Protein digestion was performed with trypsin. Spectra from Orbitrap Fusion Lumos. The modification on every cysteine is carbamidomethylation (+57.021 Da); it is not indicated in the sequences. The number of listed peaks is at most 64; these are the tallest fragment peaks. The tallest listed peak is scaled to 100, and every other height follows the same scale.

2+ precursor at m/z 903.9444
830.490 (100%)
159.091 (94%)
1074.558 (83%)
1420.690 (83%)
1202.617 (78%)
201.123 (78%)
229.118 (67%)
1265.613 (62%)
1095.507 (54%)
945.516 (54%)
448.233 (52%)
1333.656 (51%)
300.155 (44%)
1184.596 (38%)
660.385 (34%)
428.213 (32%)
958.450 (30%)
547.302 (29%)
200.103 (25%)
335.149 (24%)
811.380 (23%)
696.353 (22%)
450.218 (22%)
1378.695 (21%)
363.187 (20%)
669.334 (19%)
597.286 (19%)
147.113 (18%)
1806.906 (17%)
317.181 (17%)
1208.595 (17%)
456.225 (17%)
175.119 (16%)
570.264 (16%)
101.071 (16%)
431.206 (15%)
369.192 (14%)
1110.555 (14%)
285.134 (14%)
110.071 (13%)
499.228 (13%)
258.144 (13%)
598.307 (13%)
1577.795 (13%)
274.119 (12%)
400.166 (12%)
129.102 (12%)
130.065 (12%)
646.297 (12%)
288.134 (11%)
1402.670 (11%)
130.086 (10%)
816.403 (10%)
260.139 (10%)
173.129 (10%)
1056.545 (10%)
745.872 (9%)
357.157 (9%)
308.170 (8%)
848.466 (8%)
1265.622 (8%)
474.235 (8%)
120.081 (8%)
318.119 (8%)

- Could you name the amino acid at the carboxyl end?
  Arginine, written R.

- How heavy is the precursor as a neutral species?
  Mass (neutral) 1805.874 Da, computed as (m/z − 1.00728) × 2.

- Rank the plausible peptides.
  VTWSMQEDGLLVLCR
Confidence: 99%

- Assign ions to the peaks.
  175.119,y1
335.149,y2
448.233,y3
547.302,y4
660.385,y5
830.490,y7
945.516,y8
1074.558,y9
1202.617,y10
1333.656,y11
1420.690,y12
201.123,b2
474.235,b4
318.119,y2-NH3
431.206,y3-NH3
1056.545,y9-H2O
1402.670,y12-H2O
369.192,b3-H2O
456.225,b4-H2O
173.129,a2
260.139,int TW-CO
274.119,int WS
288.134,int TW
101.071,immonium Q
159.091,immonium W

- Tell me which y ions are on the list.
  y1, y2, y3, y4, y5, y7, y8, y9, y10, y11 and y12.

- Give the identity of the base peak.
  The peak at m/z 830.490 is y7: the last 7 residues (GLLVLCR), charge 1+.

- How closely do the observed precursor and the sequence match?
  Calculated m/z 903.9475 implies an error of -3.4 ppm.

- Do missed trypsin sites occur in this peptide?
  No missed sites.